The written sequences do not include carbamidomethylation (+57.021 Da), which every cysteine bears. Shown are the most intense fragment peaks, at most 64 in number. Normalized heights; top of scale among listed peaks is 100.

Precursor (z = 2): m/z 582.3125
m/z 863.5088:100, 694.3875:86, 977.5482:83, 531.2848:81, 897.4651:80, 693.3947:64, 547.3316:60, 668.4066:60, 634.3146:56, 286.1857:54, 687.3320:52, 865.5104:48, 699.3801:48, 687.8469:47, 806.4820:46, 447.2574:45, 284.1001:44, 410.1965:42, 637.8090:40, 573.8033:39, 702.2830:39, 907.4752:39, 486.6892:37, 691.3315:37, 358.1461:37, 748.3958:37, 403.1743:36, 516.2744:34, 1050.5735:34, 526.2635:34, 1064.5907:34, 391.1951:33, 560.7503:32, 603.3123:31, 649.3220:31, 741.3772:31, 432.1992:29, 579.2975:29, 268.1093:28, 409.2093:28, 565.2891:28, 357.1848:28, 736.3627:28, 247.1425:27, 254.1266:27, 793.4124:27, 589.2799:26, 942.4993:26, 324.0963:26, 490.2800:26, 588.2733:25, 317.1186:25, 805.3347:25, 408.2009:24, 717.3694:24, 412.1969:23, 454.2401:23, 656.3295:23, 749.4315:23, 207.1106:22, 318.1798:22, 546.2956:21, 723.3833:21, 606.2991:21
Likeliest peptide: WNGLFVNVSK - very strong, 99%
Error: -2.6 ppm
Explained intensity: 20%
Bonds covered: 5 of 9
Precursor neutral mass: 1162.610 Da
Order taken from the database: F5-V6, N7-K10
Annotation:
- b(2)-NH3, 284.10
- b(3), 358.15
- y(4), 447.26
- precursor-NH3^2, 573.80
- y(6), 693.39
- b(6), 717.37
- y(7), 806.48
- y(8), 863.51
- y(9), 977.55

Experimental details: The sample was sourced from Flavobacterium johnsoniae. Sample details: medium: CYE medium. Proteolysis was carried out with trypsin. What were the spectra measured on? timsTOF Pro.